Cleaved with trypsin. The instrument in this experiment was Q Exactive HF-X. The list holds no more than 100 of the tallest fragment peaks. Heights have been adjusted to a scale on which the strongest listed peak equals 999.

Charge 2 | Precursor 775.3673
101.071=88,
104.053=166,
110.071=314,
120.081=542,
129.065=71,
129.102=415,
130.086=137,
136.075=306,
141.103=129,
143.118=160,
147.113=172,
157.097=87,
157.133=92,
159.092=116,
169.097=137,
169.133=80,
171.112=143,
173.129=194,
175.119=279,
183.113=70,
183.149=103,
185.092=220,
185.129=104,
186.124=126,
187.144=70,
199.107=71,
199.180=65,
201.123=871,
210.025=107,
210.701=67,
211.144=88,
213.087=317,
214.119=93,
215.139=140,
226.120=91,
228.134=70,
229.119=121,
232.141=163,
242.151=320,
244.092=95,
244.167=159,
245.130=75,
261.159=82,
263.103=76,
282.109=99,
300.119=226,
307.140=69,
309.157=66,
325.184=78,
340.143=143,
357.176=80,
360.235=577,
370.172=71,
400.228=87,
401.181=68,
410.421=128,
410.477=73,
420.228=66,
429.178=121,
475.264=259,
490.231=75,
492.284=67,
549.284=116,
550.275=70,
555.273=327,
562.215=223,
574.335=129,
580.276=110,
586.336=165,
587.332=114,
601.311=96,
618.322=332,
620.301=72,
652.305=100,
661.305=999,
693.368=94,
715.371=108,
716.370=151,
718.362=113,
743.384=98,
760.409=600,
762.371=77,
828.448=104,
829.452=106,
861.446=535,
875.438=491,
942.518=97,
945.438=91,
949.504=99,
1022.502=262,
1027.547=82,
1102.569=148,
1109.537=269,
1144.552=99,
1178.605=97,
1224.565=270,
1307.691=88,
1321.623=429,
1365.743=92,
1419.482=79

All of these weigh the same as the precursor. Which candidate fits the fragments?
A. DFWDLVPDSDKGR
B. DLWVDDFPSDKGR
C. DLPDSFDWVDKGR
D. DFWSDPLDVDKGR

Chosen: C (DLPDSFDWVDKGR). b and y ion matches: 5 for A, 7 for B, 14 for C and 6 for D.

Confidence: 0.99
Assigned peaks: immonium F at 120.081, immonium W at 159.092, y1 at 175.119, a2 at 201.123, b2 at 229.119, y2 at 232.141, internal PDS-H2O at 282.109, internal PDS at 300.119, y3 at 360.235, internal DWV at 401.181, y4 at 475.264, y9^2 at 555.273, internal PDSFD at 562.215, y5 at 574.335, y11-H2O^2 at 652.305, y11^2 at 661.305, y6-NH3 at 743.384, y6 at 760.409, y7 at 875.438, y8 at 1022.502, y9 at 1109.537, y10 at 1224.565, y11 at 1321.623